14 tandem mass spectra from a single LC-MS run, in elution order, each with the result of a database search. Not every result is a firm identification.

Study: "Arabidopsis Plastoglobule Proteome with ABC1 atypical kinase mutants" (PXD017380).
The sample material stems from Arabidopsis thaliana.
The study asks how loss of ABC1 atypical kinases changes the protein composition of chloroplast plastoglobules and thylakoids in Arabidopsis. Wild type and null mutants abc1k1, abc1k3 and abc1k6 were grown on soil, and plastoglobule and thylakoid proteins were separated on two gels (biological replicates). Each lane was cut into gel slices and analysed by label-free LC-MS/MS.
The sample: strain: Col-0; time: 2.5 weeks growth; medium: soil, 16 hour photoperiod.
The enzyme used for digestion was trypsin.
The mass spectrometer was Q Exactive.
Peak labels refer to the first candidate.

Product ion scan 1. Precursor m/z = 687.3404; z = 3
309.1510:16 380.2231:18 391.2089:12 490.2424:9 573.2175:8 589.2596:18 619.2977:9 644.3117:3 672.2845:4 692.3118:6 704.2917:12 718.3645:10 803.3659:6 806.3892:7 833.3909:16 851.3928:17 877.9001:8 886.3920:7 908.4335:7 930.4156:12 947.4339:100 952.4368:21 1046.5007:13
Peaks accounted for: none made
Candidates, best first: no reliable match
Neutral mass: 2058.999 Da

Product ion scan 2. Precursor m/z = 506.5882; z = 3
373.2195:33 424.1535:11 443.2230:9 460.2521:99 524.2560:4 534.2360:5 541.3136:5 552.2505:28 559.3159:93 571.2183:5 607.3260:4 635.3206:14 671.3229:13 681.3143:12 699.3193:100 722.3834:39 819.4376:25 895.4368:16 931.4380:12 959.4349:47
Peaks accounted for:
- 373.2195: y3
- 424.1535: internal FM(ox)E
- 443.2230: y4-NH3
- 460.2521: y4
- 524.2560: a4
- 534.2360: b4-H2O
- 541.3136: y5-H2O
- 552.2505: b4
- 559.3159: y5
- 635.3206: b5-CH4SO
- 671.3229: a5
- 681.3143: b5-H2O
- 699.3193: b5
- 722.3834: y6
- 819.4376: y7
- 895.4368: b7-CH4SO
- 931.4380: a7
- 959.4349: b7
Candidates, best first:
1. KFM(ox)EFPYVSPTR (99%)
Modified residues: oxidation on M3
Theoretical neutral mass: 1516.7384 Da
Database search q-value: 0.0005
Neutral mass: 1516.743 Da
Residues the ladder does not order: K1-E4, P10-R12

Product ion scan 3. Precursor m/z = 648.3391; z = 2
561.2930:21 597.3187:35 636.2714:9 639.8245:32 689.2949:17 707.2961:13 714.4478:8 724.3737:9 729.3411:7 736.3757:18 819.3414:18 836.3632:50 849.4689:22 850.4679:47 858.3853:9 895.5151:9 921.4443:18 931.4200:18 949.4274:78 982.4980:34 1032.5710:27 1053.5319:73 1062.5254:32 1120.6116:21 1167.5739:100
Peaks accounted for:
- 639.8245: precursor-NH3++
- 689.2949: b6
- 819.3414: b7-NH3
- 836.3632: b7
- 982.4980: y8
- 1053.5319: y9
- 1062.5254: b9
- 1167.5739: y10
Candidates, best first:
1. KNAMDEFLISK (99%)
Modified residues: none
Theoretical neutral mass: 1294.6591 Da
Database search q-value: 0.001
Neutral mass: 1294.664 Da
Residues the ladder does not order: M4-E6, S10-K11

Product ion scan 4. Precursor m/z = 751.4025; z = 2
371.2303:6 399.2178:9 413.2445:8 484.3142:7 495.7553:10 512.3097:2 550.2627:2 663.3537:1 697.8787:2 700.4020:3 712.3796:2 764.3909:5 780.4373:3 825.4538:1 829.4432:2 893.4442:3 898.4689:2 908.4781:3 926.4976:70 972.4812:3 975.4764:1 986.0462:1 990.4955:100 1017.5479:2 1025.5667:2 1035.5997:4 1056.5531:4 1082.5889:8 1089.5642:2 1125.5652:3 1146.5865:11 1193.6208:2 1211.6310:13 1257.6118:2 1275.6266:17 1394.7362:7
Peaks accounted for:
- 413.2445: b4
- 484.3142: a5
- 495.7553: y8++
- 512.3097: b5
- 550.2627: y4
- 663.3537: y5
- 700.4020: y6-CH4SO
- 764.3909: y6
- 829.4432: y7-CH4SO
- 893.4442: y7
- 926.4976: y8-CH4SO
- 972.4812: y8-H2O
- 990.4955: y8
- 1025.5667: y9-CH4SO
- 1082.5889: y10-CH4SO
- 1089.5642: y9
- 1146.5865: y10
- 1211.6310: y11-CH4SO
- 1257.6118: y11-H2O
- 1275.6266: y11
Candidates, best first:
1. LIEGVPETLDM(ox)LR (99%)
Modified residues: oxidation on M11
Theoretical neutral mass: 1500.7858 Da
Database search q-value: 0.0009
Neutral mass: 1500.790 Da
Residues the ladder does not order: D10-R13

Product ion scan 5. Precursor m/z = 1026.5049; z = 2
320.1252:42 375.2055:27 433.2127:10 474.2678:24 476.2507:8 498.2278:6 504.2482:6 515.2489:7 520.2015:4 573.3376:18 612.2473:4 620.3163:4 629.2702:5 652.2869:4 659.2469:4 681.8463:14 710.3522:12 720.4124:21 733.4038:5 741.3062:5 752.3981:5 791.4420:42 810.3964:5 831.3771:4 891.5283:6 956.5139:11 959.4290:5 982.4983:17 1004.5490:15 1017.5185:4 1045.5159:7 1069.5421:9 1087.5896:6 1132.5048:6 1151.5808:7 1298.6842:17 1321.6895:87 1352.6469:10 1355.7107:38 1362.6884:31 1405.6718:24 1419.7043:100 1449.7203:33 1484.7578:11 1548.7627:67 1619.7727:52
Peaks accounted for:
- 320.1252: b3
- 375.2055: y4
- 433.2127: b4
- 474.2678: y5
- 476.2507: a5
- 504.2482: b5
- 573.3376: y6
- 681.8463: y13++
- 710.3522: y14++
- 720.4124: y7
- 791.4420: y8
- 810.3964: y16++
- 1004.5490: y10
- 1087.5896: y11-CH4SO
- 1151.5808: y11
- 1298.6842: y13-CH4SO
- 1355.7107: y14-CH4SO
- 1362.6884: y13
- 1419.7043: y14
- 1484.7578: y15-CH4SO
- 1548.7627: y15
- 1619.7727: y16
Candidates, best first:
1. DGFIAEGPNM(ox)NVAFVVNGGK (90%)
Modified residues: oxidation on M10
Theoretical neutral mass: 2050.9782 Da
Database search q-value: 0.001
Neutral mass: 2050.995 Da
Residues the ladder does not order: D1-F3, P8-N9, N11-V12, N17-K20

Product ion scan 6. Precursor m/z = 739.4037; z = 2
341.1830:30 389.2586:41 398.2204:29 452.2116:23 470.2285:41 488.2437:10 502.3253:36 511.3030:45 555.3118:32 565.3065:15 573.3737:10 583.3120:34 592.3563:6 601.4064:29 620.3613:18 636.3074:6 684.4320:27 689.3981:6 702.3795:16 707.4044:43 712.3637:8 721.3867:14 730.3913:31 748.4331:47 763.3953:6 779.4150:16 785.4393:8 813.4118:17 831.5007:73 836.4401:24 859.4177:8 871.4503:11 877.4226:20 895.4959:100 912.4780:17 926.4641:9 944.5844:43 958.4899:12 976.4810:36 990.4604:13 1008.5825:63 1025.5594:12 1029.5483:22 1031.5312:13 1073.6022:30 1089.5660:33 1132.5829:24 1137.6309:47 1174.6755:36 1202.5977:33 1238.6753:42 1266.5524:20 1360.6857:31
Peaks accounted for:
- 341.1830: b3
- 452.2116: b4-H2O
- 470.2285: b4
- 502.3253: y4
- 555.3118: a5
- 565.3065: b5-H2O
- 583.3120: b5
- 684.4320: y6-CH4SO
- 707.4044: precursor-CH4SO++
- 712.3637: b6-H2O
- 730.3913: b6
- 748.4331: y6
- 813.4118: b7-CH4SO
- 831.5007: y7-CH4SO
- 859.4177: b7-H2O
- 877.4226: b7
- 895.4959: y7
- 944.5844: y8-CH4SO
- 976.4810: b8
- 1008.5825: y8
- 1089.5660: b9
- 1137.6309: y9
- 1174.6755: y10-CH4SO
- 1238.6753: y10
Candidates, best first:
1. (pyro)-QKTELFM(ox)VLIEK (99%)
Modified residues: cyclisation to pyroglutamate on the N-terminus and oxidation on M7
Theoretical neutral mass: 1476.7898 Da
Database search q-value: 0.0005
Neutral mass: 1476.793 Da
Residues the ladder does not order: Q1-K2, I10-K12

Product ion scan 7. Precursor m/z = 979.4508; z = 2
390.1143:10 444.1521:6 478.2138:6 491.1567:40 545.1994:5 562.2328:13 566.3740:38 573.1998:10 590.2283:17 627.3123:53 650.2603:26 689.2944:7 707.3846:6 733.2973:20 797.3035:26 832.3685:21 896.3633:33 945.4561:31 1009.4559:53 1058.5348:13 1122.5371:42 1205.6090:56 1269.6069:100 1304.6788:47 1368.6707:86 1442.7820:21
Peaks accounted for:
- 478.2138: y4
- 491.1567: b4
- 562.2328: a5
- 573.1998: b5-NH3
- 590.2283: b5
- 650.2603: y6
- 689.2944: b6
- 733.2973: y7-CH4SO
- 797.3035: y7
- 832.3685: y8-CH4SO
- 896.3633: y8
- 945.4561: y9-CH4SO
- 1009.4559: y9
- 1058.5348: y10-CH4SO
- 1122.5371: y10
- 1205.6090: y11-CH4SO
- 1269.6069: y11
- 1304.6788: y12-CH4SO
- 1368.6707: y12
Candidates, best first:
1. TC(cam)NDVVFLLVM(ox)GDESDK (99%)
Modified residues: carbamidomethylation on C2 and oxidation on M11
Theoretical neutral mass: 1956.8809 Da
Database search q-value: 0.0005
Neutral mass: 1956.887 Da
Residues the ladder does not order: T1-D4, G12-D13, E14-K17

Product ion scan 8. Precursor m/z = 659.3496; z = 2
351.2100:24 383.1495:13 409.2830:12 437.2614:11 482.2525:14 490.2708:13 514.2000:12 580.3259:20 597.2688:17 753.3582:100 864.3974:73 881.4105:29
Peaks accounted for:
- 482.2525: y4
- 597.2688: y5
- 753.3582: y7
- 864.3974: y8-NH3
- 881.4105: y8
Candidates, best first:
1. (pyro)-QVLIQGVDMFGK (90%)
Modified residues: cyclisation to pyroglutamate on the N-terminus
Theoretical neutral mass: 1316.6799 Da
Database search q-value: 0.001
Neutral mass: 1316.685 Da
Residues the ladder does not order: Q1-I4, G6-V7, M9-K12

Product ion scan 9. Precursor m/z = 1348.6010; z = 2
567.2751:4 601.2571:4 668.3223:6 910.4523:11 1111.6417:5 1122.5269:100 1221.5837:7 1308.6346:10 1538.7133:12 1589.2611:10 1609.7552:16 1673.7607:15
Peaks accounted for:
- 567.2751: y4
- 668.3223: y5
- 910.4523: y7
- 1122.5269: y9
- 1221.5837: y10
- 1308.6346: y11
- 1673.7607: y14
Candidates, best first:
1. FDSSTNLEEAFM(ox)SVPDLETMNFR (90%)
Modified residues: oxidation on M12
Theoretical neutral mass: 2695.1782 Da
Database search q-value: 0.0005
Neutral mass: 2695.187 Da
Residues the ladder does not order: F1-E9, A10-M12, P15-D16, L17-E18, M20-R23

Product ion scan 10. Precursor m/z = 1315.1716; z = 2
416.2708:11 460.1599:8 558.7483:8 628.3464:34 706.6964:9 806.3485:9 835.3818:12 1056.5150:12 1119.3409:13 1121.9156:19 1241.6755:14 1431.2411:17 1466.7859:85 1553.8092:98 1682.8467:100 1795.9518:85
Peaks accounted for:
- 628.3464: y5
- 1056.5150: y9
- 1466.7859: y13
- 1553.8092: y14
- 1682.8467: y15
- 1795.9518: y16
Candidates, best first:
1. EEYLEGLLESPTVIEEAVPDQLR (90%)
Modified residues: none
Theoretical neutral mass: 2628.3170 Da
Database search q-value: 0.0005
Neutral mass: 2628.329 Da
Residues the ladder does not order: E1-L7, P11-I14, E15-V18, P19-R23

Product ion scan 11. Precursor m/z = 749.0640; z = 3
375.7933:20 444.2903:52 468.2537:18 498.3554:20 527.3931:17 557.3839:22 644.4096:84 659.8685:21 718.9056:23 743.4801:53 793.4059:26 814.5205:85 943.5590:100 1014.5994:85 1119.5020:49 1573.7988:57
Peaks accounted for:
- 444.2903: y4
- 557.3839: y5
- 644.4096: y6
- 743.4801: y7
- 814.5205: y8
- 943.5590: y9
- 1014.5994: y10
Candidates, best first:
1. YQTEEPIGEALAEAVSLGLVR (90%)
Modified residues: none
Theoretical neutral mass: 2244.1638 Da
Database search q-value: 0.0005
Neutral mass: 2244.170 Da
Residues the ladder does not order: Y1-L11, G18-R21

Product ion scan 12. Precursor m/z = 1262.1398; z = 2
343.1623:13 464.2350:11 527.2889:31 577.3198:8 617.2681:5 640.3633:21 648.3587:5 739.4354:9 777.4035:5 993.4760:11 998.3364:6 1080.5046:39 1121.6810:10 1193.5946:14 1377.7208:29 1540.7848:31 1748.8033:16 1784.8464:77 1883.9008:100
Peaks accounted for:
- 343.1623: b3
- 464.2350: y4
- 527.2889: b5
- 577.3198: y5
- 640.3633: b6
- 648.3587: y6
- 739.4354: b7
- 777.4035: y7
- 993.4760: y9
- 1080.5046: y10
- 1193.5946: y11
- 1377.7208: y13
- 1540.7848: y14
- 1784.8464: y16
- 1883.9008: y17
Candidates, best first:
1. NLDLAIVDEYIAISSEEAIETSK (99%)
Modified residues: none
Theoretical neutral mass: 2522.2639 Da
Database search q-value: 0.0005
Protein's organism: Arabidopsis thaliana
Neutral mass: 2522.265 Da
Residues the ladder does not order: N1-D3, L4-A5, D8-E9, I11-A12, S15-E16, E20-K23

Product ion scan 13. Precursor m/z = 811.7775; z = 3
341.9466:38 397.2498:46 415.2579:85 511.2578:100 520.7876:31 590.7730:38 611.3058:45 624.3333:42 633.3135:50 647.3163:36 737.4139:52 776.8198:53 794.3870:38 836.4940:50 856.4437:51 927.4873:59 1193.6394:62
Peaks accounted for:
- 511.2578: y4
- 611.3058: b6-NH3
- 624.3333: y5
- 737.4139: y6
- 836.4940: y7
- 856.4437: b8
- 927.4873: b9
- 1193.6394: y10
Candidates, best first:
1. QILGTDLDALSLEEVVLLSYNK (90%)
Modified residues: none
Theoretical neutral mass: 2432.3050 Da
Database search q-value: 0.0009
Neutral mass: 2432.311 Da
Residues the ladder does not order: Q1-D8, L10-L12, E13-V15, S19-K22

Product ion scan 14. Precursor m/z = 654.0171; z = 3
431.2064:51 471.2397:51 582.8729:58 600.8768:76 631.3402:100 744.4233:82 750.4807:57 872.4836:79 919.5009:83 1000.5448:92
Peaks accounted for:
- 631.3402: y6
- 744.4233: y7
- 872.4836: y8
- 1000.5448: y9
Candidates, best first:
1. DFVSLGDLLQQIDIAQGK (60%)
Neutral mass: 1959.029 Da